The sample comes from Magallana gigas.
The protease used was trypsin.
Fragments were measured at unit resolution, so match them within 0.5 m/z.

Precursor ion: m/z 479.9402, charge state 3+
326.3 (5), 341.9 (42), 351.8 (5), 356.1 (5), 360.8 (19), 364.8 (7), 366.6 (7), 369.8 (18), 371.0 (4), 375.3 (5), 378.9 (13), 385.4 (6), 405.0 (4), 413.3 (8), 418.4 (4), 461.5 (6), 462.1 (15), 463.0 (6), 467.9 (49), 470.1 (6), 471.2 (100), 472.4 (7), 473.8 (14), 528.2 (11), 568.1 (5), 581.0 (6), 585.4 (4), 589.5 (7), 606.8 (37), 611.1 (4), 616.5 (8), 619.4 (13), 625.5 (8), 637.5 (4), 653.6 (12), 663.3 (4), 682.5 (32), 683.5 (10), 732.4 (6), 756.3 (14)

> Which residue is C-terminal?
Lysine, K.

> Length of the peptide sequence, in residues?
Residues: 15.

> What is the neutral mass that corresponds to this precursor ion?
1436.799 Da, the result of (m/z minus 1.00728) times 3.

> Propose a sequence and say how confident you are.
1. STAHGASGSPLIVIK (99%)

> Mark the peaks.
341.9 y6^2 | 682.5 y6 | 369.8 b9-18^2 | 756.3 b9 | 378.9 b9^2 | 683.5 y6 M+1 | 616.5 y13-18^2 | 625.5 y13^2 | 385.4 y7^2 | 585.4 y5

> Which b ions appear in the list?
b9.

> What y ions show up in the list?
y5, y6, y7 and y13.

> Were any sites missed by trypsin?
The peptide contains none.